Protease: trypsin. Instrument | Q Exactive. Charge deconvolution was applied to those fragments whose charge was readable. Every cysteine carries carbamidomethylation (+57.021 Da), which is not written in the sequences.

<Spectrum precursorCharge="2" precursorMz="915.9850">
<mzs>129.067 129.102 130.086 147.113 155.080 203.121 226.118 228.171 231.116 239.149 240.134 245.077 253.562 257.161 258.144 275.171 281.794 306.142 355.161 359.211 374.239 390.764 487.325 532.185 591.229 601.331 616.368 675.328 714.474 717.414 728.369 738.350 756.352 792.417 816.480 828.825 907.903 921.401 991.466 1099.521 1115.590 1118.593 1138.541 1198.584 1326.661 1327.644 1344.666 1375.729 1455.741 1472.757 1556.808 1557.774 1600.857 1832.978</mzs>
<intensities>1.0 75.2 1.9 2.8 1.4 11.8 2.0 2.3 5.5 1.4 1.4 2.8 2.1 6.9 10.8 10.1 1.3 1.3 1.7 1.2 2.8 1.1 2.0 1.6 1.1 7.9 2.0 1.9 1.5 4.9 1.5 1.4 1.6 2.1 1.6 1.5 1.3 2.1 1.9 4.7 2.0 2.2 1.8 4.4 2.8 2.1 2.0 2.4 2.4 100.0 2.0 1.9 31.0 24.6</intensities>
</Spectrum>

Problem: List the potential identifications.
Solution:
1. MVKPGAENSTVTELVQK - 99%

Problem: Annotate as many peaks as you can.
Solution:
y1 147.113
y2 275.171
y3 374.239
y4 487.325
y5 616.368
y6 717.414
y7 816.480
y10 1118.593
y14 1472.757
y15 1600.857
b2 231.116
b3 359.211
b15 1556.808
y1-H2O 129.102
y1-NH3 130.086
y2-H2O 257.161
y2-NH3 258.144
y14-NH3 1455.741
y14-NH3^2 728.369
y15-NH3^2 792.417
b12-NH3 1198.584
a2 203.121
GA internal 129.067
PG internal 155.080
PGA internal 226.118
VK internal 228.171
PGAE internal 355.161

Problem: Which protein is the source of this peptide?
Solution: Peptidase M24 domain-containing protein (NEMVEDRAFT_v1g171629, A7SKM1), residues 160 to 176.